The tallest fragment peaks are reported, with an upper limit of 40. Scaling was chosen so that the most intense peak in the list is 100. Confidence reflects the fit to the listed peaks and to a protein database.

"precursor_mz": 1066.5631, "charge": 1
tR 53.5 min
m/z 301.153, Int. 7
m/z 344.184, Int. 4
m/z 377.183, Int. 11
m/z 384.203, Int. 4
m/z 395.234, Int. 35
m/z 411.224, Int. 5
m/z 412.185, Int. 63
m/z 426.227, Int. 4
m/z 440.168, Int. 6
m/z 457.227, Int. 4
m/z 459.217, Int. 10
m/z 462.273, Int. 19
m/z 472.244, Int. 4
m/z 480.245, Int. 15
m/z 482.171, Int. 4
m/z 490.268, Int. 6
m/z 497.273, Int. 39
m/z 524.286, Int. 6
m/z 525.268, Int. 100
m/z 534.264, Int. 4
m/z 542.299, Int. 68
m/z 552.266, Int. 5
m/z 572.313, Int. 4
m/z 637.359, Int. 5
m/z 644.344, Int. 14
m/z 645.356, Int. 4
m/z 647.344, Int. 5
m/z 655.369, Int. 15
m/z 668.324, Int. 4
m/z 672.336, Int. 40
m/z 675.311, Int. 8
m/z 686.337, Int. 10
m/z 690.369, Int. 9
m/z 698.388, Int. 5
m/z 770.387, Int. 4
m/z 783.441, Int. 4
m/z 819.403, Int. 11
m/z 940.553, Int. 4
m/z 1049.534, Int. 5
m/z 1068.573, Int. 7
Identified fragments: [(395.234, "y3 +FTK"), (542.299, "y4 +F"), (783.441, "y6 +QI"), (412.185, "b4"), (525.268, "b5 +I"), (672.336, "b6 +F"), (819.403, "b7 +F"), (524.286, "y4-H2O"), (497.273, "a5"), (644.344, "a6"), (1049.534, "prec-NH3"), (301.153, "internal-TAQ"), (645.356, "a6 isotope")]
Peptide: (pyro)-QTAQIFFTK (confident, 99%)
Mods: cyclisation to pyroglutamate on the N-terminus; Calculated monoisotopic mass: 1065.5495 Da; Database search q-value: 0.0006; Source protein: SPRY domain-containing protein 3 (SPRYD3, Q8NCJ5); Protein positions: 157-165; Taxon: Homo sapiens; Observed mass: 1065.556 Da

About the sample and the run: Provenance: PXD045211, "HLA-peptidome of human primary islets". Sample origin: Homo sapiens. Sample details: material: pancreatic islets; clinical group: non-diabetic donor; treatment: none (untreated); extract: HLA class I-bound peptides (W6/32 immunoprecipitation). Digestion enzyme: none used. Instrument: timsTOF SCP.